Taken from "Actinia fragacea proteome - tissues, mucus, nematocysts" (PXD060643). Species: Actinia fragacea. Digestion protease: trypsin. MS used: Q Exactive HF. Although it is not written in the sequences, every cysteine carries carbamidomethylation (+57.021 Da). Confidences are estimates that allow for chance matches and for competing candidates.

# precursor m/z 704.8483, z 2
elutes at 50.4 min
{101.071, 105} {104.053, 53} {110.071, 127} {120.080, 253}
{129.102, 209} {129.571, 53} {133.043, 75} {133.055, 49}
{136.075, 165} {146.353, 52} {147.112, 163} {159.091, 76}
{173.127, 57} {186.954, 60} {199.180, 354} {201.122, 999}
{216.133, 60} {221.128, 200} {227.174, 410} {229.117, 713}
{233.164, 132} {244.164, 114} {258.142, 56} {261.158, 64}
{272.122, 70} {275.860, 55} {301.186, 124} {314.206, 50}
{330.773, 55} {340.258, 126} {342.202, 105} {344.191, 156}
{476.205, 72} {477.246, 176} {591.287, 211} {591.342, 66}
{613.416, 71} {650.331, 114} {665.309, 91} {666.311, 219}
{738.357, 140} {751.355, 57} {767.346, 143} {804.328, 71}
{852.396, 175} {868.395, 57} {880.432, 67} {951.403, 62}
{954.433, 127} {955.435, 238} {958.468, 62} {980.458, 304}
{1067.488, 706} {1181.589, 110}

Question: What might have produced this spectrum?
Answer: DIISGANFNGCLK
How sure: 99%
Also possible: n/a

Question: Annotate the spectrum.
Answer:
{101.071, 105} [unknown] {104.053, 53} [unknown] {110.071, 127} [unknown] {120.080, 253} [F immonium]
{129.102, 209} [y1-H2O+] {129.571, 53} [unknown] {133.043, 75} [C(cam) immonium] {133.055, 49} [unknown]
{136.075, 165} [unknown] {146.353, 52} [unknown] {147.112, 163} [y1+] {159.091, 76} [unknown]
{173.127, 57} [unknown] {186.954, 60} [unknown] {199.180, 354} [internal-II-CO] {201.122, 999} [a2+]
{216.133, 60} [unknown] {221.128, 200} [unknown] {227.174, 410} [internal-II] {229.117, 713} [b2+]
{233.164, 132} [unknown] {244.164, 114} [unknown] {258.142, 56} [internal-ISG] {261.158, 64} [unknown]
{272.122, 70} [unknown] {275.860, 55} [unknown] {301.186, 124} [unknown] {314.206, 50} [a3+]
{330.773, 55} [unknown] {340.258, 126} [unknown] {342.202, 105} [b3+] {344.191, 156} [unknown]
{476.205, 72} [unknown] {477.246, 176} [y4+] {591.287, 211} [y5+] {591.342, 66} [unknown]
{613.416, 71} [unknown] {650.331, 114} [unknown] {665.309, 91} [unknown] {666.311, 219} [unknown]
{738.357, 140} [y6+] {751.355, 57} [unknown] {767.346, 143} [unknown] {804.328, 71} [unknown]
{852.396, 175} [y7+] {868.395, 57} [unknown] {880.432, 67} [unknown] {951.403, 62} [unknown]
{954.433, 127} [unknown] {955.435, 238} [unknown] {958.468, 62} [unknown] {980.458, 304} [y9+]
{1067.488, 706} [y10+] {1181.589, 110} [unknown]

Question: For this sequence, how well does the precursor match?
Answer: m/z calculated: 704.8481. Resulting error: +0.3 ppm.